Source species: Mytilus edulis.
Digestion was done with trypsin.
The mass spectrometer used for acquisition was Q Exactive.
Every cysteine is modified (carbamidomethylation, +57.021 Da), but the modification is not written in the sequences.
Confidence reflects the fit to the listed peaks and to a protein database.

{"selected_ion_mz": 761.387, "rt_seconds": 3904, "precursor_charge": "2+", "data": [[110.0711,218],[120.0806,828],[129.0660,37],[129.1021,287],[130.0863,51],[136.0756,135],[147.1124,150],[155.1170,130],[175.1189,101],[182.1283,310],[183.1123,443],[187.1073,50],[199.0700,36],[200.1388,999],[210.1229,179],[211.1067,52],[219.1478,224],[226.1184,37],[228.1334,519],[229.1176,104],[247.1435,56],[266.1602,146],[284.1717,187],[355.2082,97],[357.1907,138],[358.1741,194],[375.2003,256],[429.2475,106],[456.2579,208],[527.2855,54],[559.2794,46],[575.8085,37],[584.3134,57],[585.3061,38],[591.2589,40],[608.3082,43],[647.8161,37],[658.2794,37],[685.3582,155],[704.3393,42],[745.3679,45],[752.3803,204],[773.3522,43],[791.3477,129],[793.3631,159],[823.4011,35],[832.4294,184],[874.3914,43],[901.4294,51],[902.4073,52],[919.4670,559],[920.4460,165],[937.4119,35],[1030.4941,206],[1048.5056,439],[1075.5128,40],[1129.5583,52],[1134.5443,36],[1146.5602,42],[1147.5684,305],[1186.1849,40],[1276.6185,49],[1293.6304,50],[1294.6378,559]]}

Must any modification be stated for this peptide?
No modifications to list.

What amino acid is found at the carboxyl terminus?
Residue: lysine (K).

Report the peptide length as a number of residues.
Residues: 13.

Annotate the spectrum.
147.11 y1; 284.17 y2; 355.21 y3; 456.26 y4; 584.31 y5; 685.36 y6; 832.43 y7; 919.47 y8; 1048.51 y9; 1147.57 y10; 1294.64 y11; 647.82 y11²⁺; 228.13 b2; 375.20 b3; 129.10 y1-H2O; 130.09 y1-NH3; 266.16 y2-H2O; 1030.49 y9-H2O; 1129.56 y10-H2O; 1276.62 y11-H2O; 210.12 b2-H2O; 211.11 b2-NH3; 357.19 b3-H2O; 358.17 b3-NH3; 585.31 b5-H2O; 920.45 b8-H2O; 200.14 a2; 752.38 parent-H2O²⁺; 219.15 internal-VF-CO; 229.12 internal-VE; 247.14 internal-VF; 110.07 imm H; 120.08 imm F

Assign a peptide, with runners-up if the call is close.
QVFVESFTQTAHK (near certain)

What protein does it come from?
PLXNA (MEDL_20151, A0A8S3RFN2), residues 1378 to 1390 (not unique: other genes encoding it, 8).